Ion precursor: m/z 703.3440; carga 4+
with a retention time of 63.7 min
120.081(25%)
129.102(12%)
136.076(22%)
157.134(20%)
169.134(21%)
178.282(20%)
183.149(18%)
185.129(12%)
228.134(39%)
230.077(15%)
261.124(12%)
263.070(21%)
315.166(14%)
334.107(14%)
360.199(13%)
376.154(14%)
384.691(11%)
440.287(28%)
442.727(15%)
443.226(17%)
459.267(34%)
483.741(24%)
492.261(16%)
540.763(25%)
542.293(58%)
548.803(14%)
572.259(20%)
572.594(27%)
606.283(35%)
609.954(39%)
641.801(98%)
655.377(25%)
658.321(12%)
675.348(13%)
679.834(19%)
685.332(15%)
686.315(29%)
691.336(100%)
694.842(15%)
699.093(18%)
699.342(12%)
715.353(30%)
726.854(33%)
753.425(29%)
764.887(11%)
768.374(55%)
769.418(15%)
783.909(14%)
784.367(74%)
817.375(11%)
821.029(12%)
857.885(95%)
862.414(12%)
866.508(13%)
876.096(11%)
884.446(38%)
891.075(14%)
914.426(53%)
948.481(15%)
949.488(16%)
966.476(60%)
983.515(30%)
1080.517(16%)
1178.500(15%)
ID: VQTNVLNDVIM[+15.9949]DAVAMNPTPTHNGSR (99%)
Modifications: oxidation on M11
Molecular formula: C116H192N36O41S2
Intensity explained: 65%
Backbone bonds with an ion: 16 of 25
Organism: Bacillus subtilis
Measured neutral mass: 2809.347 Da
Order taken from the database: V1-Q2, T3-N4, P18-T19, P20-R26
What each peak is: 691.336 = y13++ | 641.801 = y12++ | 857.885 = y16++ | 784.367 = y15++ | 966.476 = y9 | 542.293 = b5 | 768.374 = y7 | 914.426 = y17++ | 609.954 = y17+++ | 228.134 = b2 | 884.446 = b8 | 606.283 = y11++ | 726.854 = y14++ | 983.515 = b9 | 572.594 = y16+++ M+1 | 540.763 = y10++ | 655.377 = b6 | 483.741 = y9++ | 263.070 = internal-M[+15.9949]D | 572.259 = y16+++ | 699.093 = parent-NH3++++ | 443.226 = b4 | 1080.517 = y10 | 769.418 = b7 | 230.077 = internal-ND | 334.107 = internal-M[+15.9949]DA | 376.154 = internal-IM[+15.9949]D | 315.166 = internal-TNV | 699.342 = parent-NH3++++ M+1 | 384.691 = y7++

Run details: The biological source of the sample is Bacillus subtilis subsp. subtilis str. 168. Proteolytic enzyme: trypsin. Analysis was carried out on Orbitrap Fusion Lumos.